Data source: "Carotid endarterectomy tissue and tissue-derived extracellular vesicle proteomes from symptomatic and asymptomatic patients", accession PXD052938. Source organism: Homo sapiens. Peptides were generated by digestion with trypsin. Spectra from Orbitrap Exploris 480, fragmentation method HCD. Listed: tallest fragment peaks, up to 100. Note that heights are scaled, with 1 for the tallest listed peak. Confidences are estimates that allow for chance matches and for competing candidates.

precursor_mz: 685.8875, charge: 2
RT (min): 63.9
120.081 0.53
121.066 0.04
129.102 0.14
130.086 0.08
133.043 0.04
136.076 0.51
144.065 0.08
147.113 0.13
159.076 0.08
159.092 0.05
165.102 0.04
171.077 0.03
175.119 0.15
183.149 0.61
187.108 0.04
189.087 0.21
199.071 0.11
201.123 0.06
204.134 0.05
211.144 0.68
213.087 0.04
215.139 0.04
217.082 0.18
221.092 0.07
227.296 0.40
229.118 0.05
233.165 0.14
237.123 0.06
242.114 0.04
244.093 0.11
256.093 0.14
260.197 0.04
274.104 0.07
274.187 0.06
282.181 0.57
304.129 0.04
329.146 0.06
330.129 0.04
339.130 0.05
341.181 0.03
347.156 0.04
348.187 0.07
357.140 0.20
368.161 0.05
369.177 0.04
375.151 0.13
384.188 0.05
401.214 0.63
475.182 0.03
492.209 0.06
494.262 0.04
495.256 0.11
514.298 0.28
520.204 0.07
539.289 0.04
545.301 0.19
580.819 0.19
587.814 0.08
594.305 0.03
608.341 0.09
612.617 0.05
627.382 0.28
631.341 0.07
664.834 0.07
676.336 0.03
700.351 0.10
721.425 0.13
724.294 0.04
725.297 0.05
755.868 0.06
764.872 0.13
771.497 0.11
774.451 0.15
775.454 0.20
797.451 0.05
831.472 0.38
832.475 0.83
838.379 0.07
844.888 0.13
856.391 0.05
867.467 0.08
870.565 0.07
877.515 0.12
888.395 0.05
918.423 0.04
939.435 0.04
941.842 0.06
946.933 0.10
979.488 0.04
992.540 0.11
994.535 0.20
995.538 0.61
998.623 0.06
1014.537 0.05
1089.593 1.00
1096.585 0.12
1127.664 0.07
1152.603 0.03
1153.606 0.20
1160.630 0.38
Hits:
1. PLAPDGVLLFSGGK	very strong, 99%
Modifications: none; Molecular formula: C64H103N15O18; Monoisotopic mass: 1369.7606 Da; Explained intensity: 36%; Bonds covered: 10 of 13; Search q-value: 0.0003; Species: Homo sapiens; Residues whose order the peaks leave open: P1-L2, G6-V7, S11-G12
Fragment assignments: 120.08 = imm. F | 129.10 = y1-H2O | 130.09 = y1-NH3 | 147.11 = y1 | 183.15 = a2 | 187.11 = y2-NH3 | 204.13 = y2 | 211.14 = b2 | 282.18 = b3 | 348.19 = y4 | 369.18 = internal PDGV | 494.26 = b5 | 495.26 = y5 | 545.30 = y11^2 | 580.82 = y12^2 | 608.34 = y6 | 721.43 = y7 | 877.52 = y9 | 992.54 = y10 | 1089.59 = y11 | 1160.63 = y12